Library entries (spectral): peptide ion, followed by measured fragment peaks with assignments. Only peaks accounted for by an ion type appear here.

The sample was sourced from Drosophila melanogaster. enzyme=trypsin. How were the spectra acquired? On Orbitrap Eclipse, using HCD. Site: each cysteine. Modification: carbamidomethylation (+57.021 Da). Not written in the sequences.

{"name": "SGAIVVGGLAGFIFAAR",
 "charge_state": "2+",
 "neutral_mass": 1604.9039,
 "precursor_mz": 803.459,
 "productMz": [1277.7336, 1178.6654, 1079.5972, 1022.5756, 965.5526, 852.4709, 781.4340, 724.4118, 577.3447, 527.3181, 499.3228, 464.2608, 428.2500, 410.2396, 400.2556, 341.2179, 329.1817, 317.1931, 311.1712, 301.1873, 242.1500, 216.0976, 213.1595, 185.1646, 175.1188, 145.0605],
 "intensity": [334, 735, 1000, 243, 73, 277, 248, 35, 47, 55, 32, 60, 267, 57, 107, 20, 362, 24, 26, 225, 30, 319, 31, 35, 75, 44],
 "assignment": ["y13+", "y12+", "y11+", "y10+", "y9+", "y8+", "y7+", "y6+", "y5+", "b6+", "a6+", "y4+", "b5+", "b5-H2O+", "a5+", "int. GAIV", "b4+", "y3+", "b4-H2O+", "a4+", "int. GAI", "b3+", "int. IV", "int. IV-CO", "y1+", "b2+"]}
Confidence in the match: very high

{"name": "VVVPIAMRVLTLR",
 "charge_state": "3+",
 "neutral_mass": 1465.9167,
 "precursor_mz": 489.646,
 "productMz": [942.5523, 871.5159, 684.4305, 634.8965, 626.3872, 601.4019, 585.3628, 576.8519, 576.3558, 536.8367, 480.2944, 390.5781, 282.1813, 211.1441, 199.1441, 197.1287, 183.1492, 175.1190, 171.1492, 169.1336],
 "intensity": [89, 25, 136, 609, 20, 23, 1000, 61, 18, 106, 115, 83, 28, 44, 440, 27, 104, 146, 443, 25],
 "assignment": ["y8-NH3+", "y7-NH3+", "y12++", "y11++", "y11-NH3++", "y5+", "y10++", "y10-NH3++", "y10-H2O++", "y9++", "y8++", "y10+++", "int. PIA", "int. PI", "b2+", "int. VP", "int. PI-CO", "y1+", "a2+", "int. VP-CO"]}
Confidence in the match: very high

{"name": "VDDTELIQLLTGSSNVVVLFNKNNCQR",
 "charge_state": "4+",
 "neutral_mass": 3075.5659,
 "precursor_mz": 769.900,
 "productMz": [1391.7169, 1292.6509, 1193.5830, 1137.5913, 1080.4951, 1027.5334, 1025.5260, 1016.5259, 968.9841, 960.4703, 933.4323, 918.4618, 914.4460, 889.9514, 846.4348, 819.3903, 786.3866, 696.3641, 691.2925, 673.3030, 646.8308, 560.2196, 459.2071, 355.2340, 242.1497, 215.1387, 215.1025],
 "intensity": [329, 424, 530, 192, 360, 235, 264, 216, 1000, 129, 271, 710, 394, 228, 143, 134, 244, 173, 173, 387, 146, 146, 138, 162, 170, 127, 137],
 "assignment": ["y11+", "y10+", "y9+", "y20-NH3++", "y8+", "b9+", "y18++", "y18-H2O++", "y17++", "y17-NH3++", "y7+", "y16++", "b8+", "y15++", "y14++", "y6+", "b7+", "y11++", "y5+", "b6+", "y10++", "b5+", "int. DTEL", "int. LIQ", "int. IQ", "int. LT", "b2+"]}
Confidence in the match: very high

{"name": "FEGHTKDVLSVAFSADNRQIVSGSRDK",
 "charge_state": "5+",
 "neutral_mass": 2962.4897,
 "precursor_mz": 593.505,
 "productMz": [914.4361, 875.9439, 867.4357, 840.4258, 831.9160, 815.3672, 766.8918, 758.3834, 757.8874, 748.3942, 723.3762, 687.8575, 649.3260, 642.8322, 630.3444, 584.3004, 562.2941, 557.7821, 457.7225, 325.1671, 277.1190, 258.1453, 249.1234, 187.1077, 159.1128],
 "intensity": [189, 565, 100, 544, 109, 133, 1000, 171, 79, 265, 327, 215, 883, 91, 389, 88, 204, 99, 81, 76, 114, 90, 235, 234, 313],
 "assignment": ["b8+", "y16++", "y16-NH3++", "y15++", "y15-NH3++", "b7+", "y14++", "y14-NH3++", "y14-H2O++", "y7+", "y13++", "y12++", "y6+", "b12++", "y11++", "y16+++", "y5+", "b10++", "b8++", "y6++", "b2+", "int. SVA", "a2+", "int. SV", "int. SV-CO"]}
Confidence in the match: very high